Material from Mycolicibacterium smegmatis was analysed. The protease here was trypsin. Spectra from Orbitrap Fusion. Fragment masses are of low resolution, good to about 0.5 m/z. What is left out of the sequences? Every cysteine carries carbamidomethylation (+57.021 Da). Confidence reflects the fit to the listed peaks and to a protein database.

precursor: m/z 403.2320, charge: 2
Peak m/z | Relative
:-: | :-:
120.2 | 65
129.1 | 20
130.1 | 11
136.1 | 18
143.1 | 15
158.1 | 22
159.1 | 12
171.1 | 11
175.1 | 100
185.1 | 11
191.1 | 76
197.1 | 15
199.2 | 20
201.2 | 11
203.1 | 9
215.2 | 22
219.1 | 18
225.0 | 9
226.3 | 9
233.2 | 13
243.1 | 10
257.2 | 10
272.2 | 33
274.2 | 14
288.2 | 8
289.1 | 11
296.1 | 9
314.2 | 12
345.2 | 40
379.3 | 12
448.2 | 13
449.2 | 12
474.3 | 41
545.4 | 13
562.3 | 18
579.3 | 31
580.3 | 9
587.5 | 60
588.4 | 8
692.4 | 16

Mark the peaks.
175.1 -> y1+; 274.2 -> y2+; 345.2 -> y3+; 474.3 -> y4+; 587.5 -> y5+; 219.1 -> b2+; 158.1 -> y1-NH3+; 257.2 -> y2-NH3+; 201.2 -> b2-H2O+; 314.2 -> b3-H2O+; 191.1 -> a2+; 120.2 -> imm F; 588.4 -> y5+ isotope

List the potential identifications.
AFLEAVR [near certain]